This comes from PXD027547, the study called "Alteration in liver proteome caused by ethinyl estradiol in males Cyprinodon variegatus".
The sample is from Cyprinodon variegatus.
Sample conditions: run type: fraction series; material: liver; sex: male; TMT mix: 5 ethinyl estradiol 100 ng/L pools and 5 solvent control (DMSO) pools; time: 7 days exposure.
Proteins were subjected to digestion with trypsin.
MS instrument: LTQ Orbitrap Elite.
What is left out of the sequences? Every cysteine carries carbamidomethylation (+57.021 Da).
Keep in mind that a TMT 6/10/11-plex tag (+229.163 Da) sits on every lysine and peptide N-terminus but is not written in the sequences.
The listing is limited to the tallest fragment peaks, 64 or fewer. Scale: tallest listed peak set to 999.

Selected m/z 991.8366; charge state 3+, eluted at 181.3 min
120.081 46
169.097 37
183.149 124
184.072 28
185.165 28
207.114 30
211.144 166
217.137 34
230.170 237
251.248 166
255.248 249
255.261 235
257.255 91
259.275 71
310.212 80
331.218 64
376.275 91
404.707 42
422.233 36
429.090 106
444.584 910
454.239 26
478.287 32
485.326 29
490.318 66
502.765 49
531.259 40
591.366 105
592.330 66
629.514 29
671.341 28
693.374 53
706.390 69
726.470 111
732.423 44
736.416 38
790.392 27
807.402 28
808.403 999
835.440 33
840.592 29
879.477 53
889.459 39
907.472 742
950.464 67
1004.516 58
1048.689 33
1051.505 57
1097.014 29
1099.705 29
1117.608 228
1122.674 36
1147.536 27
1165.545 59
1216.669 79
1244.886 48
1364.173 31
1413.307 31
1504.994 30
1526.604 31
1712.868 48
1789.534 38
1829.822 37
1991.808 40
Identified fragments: 120.081 (imm F); 183.149 (internal PL-CO); 211.144 (internal PL); 230.170 (tag ion); 310.212 (internal VPL); 331.218 (b1); 376.275 (y1); 478.287 (b2); 490.318 (y2); 591.366 (y3); 592.330 (b3); 693.374 (b4); 706.390 (y4); 790.392 (b5-H2O); 808.403 (b5); 835.440 (y5); 879.477 (a6); 889.459 (b6-H2O); 907.472 (b6); 950.464 (y6); 1004.516 (b7); 1051.505 (y7); 1117.608 (b8); 1147.536 (y8-H2O); 1165.545 (y8); 1216.669 (b9)
Candidate: TFNTDVPLVLMNSFNTDEDTNK, confident, 99%
Mods: only the fixed ones
Precursor error: +1.2 ppm
Matched intensity: 55%
Bonds covered: 17 of 21
Measured neutral mass: 2972.488 Da